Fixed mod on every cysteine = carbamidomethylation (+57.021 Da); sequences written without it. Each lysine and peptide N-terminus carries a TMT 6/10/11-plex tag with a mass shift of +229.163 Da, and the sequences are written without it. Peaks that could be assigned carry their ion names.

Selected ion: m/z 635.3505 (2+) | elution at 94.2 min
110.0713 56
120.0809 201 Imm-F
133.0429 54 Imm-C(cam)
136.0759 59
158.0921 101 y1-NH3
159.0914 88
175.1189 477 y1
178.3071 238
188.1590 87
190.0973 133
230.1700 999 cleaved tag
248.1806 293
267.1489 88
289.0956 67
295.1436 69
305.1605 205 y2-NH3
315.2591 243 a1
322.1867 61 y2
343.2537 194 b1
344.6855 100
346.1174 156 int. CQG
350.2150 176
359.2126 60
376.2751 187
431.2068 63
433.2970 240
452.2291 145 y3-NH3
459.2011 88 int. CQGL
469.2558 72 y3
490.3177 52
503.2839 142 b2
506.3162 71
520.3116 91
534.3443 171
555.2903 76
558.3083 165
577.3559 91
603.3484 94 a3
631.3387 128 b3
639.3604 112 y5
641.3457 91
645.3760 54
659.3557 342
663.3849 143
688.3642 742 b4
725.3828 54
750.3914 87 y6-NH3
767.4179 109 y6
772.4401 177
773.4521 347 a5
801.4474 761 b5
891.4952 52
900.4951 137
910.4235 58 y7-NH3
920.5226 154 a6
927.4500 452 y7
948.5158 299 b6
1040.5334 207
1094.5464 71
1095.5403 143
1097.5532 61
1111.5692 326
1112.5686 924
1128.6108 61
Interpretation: LCQGLFFR 0.99
Chemical formula: C56[13C]4H93N14[15N]O13S | Precursor mass error: -3.0 ppm | Share of listed intensity explained: 54% | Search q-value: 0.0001 | From protein: Hypoxia up-regulated protein 1 (Hyou1, Q9JKR6) | Position in protein: 804-811 | Protein's organism: Mus musculus | Precursor neutral mass: 1268.686 Da | Residues the ladder does not order: none

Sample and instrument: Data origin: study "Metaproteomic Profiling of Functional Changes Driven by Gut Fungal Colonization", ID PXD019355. Species: Mus musculus. Sample conditions: material: jejunal tissue. Digestion protease: trypsin. Fragmentation was carried out by HCD, with Orbitrap Fusion Lumos as the instrument.